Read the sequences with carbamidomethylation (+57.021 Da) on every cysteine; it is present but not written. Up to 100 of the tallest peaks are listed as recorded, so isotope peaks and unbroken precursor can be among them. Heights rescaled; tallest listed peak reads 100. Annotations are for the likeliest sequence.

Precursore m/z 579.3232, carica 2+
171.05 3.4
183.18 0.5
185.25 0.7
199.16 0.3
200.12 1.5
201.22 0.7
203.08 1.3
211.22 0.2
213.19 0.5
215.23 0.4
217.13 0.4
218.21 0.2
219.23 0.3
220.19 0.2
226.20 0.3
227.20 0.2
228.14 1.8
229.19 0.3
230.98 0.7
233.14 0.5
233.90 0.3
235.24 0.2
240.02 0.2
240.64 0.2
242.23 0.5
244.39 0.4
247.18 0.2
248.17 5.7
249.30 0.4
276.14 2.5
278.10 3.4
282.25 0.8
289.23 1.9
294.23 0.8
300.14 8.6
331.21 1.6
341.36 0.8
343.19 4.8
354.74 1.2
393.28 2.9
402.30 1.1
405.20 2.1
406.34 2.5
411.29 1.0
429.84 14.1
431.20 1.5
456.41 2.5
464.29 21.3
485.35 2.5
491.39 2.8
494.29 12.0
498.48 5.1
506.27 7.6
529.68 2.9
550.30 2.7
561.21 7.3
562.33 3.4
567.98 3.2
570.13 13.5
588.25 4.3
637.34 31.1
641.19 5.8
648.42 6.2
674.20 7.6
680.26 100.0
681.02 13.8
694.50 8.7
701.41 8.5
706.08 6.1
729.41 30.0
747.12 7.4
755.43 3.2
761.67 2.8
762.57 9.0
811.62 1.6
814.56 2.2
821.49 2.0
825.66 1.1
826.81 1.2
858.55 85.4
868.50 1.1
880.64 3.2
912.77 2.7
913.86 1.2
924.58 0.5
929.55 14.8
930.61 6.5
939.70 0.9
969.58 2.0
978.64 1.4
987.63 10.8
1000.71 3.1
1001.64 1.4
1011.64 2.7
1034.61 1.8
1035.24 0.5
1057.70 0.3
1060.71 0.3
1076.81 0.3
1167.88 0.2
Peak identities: 278.10: y2; 464.29: y3; 648.42: y5; 858.55: y7; 429.84: y7++; 987.63: y8; 494.29: y8++; 171.05: b2; 300.14: b3; 694.50: b7; 880.64: b8; 1011.64: b9; 969.58: y8-H2O; 570.13: precursor-H2O++
Proposed peptide: GLEPLAIWMK
Certainty: very high, 99%
PTMs: none
Formula: C55H88N12O13S
Calculated monoisotopic mass: 1156.6315 Da
Matched intensity: 35%
Bonds covered: 6 of 9
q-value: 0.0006
Taxon: Staphylococcus aureus
Precursor neutral mass: 1156.632 Da
Residues whose order the peaks leave open: G1-L2, P4-L5, A6-I7

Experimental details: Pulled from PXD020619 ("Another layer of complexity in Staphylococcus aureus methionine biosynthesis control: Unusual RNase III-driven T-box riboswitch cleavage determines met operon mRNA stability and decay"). Sample species: Staphylococcus aureus subsp. aureus str. Newman. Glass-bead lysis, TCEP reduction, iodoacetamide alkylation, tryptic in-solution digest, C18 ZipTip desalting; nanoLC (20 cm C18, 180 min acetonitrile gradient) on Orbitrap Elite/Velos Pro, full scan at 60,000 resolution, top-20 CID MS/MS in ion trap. The sample: strain: Newman; material: cells; medium: chemically defined medium without methionine; treatment: methionine addition after methionine deprivation; dose: 10 mM methionine. Proteins were digested with trypsin. Fragment m/z values are accurate only to about 0.5.